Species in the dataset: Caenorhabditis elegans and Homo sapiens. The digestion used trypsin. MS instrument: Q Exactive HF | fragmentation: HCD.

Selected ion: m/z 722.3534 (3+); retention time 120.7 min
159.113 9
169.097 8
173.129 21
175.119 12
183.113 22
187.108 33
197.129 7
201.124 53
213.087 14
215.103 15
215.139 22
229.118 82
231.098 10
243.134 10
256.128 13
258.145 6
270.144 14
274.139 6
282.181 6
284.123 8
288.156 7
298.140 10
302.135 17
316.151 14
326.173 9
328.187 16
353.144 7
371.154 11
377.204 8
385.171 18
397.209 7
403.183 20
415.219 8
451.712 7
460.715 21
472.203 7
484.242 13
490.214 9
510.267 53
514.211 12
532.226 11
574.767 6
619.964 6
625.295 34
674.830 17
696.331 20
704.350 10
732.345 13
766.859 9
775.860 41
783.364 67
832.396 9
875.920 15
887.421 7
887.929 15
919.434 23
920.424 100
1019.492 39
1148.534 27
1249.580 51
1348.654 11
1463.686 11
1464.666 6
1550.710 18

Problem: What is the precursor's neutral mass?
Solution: First m/z − 1.00728, then × 3: 2164.038 Da.

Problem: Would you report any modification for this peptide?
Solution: Modifications to report: none.

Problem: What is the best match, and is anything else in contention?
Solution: LDVSSISDVTEVHSADSFTR (0.99)

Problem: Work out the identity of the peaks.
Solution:
159.113	VS-CO internal
169.097	VS-H2O internal
175.119	y1
187.108	VS internal
201.124	a2
213.087	TE-H2O internal
215.103	DV internal
229.118	b2
231.098	TE internal
256.128	VSS-H2O internal
270.144	SSI-H2O internal
274.139	VSS internal
284.123	DVS-H2O internal
288.156	SSI internal
298.140	ISD-H2O internal
302.135	DVS internal
316.151	ISD internal
328.187	b3
397.209	b4-H2O
403.183	SISD internal
415.219	b4
451.712	y8-H2O²⁺
460.715	y8²⁺
484.242	b5-H2O
510.267	y4
574.767	y10²⁺
625.295	y5
674.830	y12²⁺
696.331	y6
732.345	y13²⁺
766.859	y14-H2O²⁺
775.860	y14²⁺
783.364	y7
832.396	y15²⁺
875.920	y16²⁺
919.434	y17²⁺
920.424	y8
1019.492	y9
1148.534	y10
1249.580	y11
1348.654	y12
1463.686	y13
1550.710	y14

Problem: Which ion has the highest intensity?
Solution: The peak at m/z 920.424 is the ion y8, which here means the last 8 residues (HSADSFTR), charge 1+.

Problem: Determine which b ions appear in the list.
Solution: b2, b3 and b4.

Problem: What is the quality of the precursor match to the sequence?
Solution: The calculated m/z comes out at 722.3501, for an error of +4.6 ppm.